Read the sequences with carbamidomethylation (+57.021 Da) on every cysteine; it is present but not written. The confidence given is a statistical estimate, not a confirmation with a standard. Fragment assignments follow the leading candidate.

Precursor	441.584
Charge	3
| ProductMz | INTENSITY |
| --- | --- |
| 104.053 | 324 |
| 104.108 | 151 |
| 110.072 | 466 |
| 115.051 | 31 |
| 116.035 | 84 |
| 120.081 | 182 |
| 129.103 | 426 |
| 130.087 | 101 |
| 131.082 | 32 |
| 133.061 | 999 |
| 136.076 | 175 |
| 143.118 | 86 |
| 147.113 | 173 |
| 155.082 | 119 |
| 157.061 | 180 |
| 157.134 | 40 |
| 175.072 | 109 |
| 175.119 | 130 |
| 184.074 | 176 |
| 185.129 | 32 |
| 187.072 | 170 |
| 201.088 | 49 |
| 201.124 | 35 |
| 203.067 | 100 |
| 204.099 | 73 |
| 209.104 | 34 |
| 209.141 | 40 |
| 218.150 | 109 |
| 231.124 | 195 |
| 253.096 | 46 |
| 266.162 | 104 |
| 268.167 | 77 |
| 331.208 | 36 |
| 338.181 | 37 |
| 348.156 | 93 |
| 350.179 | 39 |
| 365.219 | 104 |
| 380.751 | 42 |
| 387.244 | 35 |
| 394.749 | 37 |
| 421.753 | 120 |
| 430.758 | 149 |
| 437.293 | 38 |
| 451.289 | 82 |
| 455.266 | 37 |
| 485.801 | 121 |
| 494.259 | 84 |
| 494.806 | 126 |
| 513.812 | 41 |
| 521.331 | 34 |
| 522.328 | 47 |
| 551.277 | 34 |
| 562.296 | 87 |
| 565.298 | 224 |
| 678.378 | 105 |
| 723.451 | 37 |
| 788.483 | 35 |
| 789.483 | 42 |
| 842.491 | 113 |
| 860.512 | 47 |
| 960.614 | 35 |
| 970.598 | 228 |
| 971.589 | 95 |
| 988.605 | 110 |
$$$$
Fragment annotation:
* 133.061 = y1 +N
* 204.099 = y2 +A
* 266.162 = b2 +KH
* 521.331 = b4 +VR
* 788.483 = b7 +PGL
* 394.749 = b7++
* 451.289 = b8++ +L
* 988.605 = b9 +S
* 494.806 = b9++
* 115.051 = y1-H2O
* 116.035 = y1-NH3
* 187.072 = y2-NH3
* 970.598 = b9-H2O
* 971.589 = b9-NH3
* 485.801 = b9-H2O++
* 960.614 = a9
* 155.082 = internal PG
* 201.124 = internal LS
* 268.167 = internal PGL
* 104.053 = immonium M
* 110.072 = immonium H
Shortlist:
1. KHVRPGLLSMAN (firm)
Calculated mass: 1321.7289 Da; Bonds covered: 7 of 11; Organism: Neurospora crassa; Cleavage: one end was not made by the enzyme; Order not shown by the fragments: K1-H2, V3-R4, P5-L7

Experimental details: Species: Neurospora crassa. Experimental condition: strain: FGSC 2489; genotype: wild type; medium: Vogel's salts, pre-grown on 2% sucrose; treatment: D-xylose; dose: 2 mM; time: 2 minute. The proteins underwent trypsin digestion. Acquisition instrument: Q Exactive.